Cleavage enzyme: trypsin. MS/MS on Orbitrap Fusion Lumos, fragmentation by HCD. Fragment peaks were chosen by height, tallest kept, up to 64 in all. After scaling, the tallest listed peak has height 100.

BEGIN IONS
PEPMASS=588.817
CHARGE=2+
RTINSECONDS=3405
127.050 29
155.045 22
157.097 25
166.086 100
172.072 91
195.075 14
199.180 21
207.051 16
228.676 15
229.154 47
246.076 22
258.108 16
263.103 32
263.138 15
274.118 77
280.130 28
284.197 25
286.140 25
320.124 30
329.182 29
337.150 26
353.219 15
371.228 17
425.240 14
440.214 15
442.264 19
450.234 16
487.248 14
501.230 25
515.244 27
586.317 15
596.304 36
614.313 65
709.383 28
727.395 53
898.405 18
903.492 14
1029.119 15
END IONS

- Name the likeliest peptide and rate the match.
  VGEASGILIGNF (prob. 99%)

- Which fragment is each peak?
  157.10 b2 | 166.09 y1 | 172.07 internal GN | 258.11 internal GEA | 263.10 y2-NH3 | 280.13 y2 | 284.20 internal GIL | 286.14 b3 | 320.12 y3-NH3 | 329.18 internal ASGI | 337.15 y3 | 371.23 internal SGIL | 450.23 y4 | 501.23 b6 | 586.32 a7 | 596.30 b7-H2O | 614.31 b7 | 709.38 b8-H2O | 727.40 b8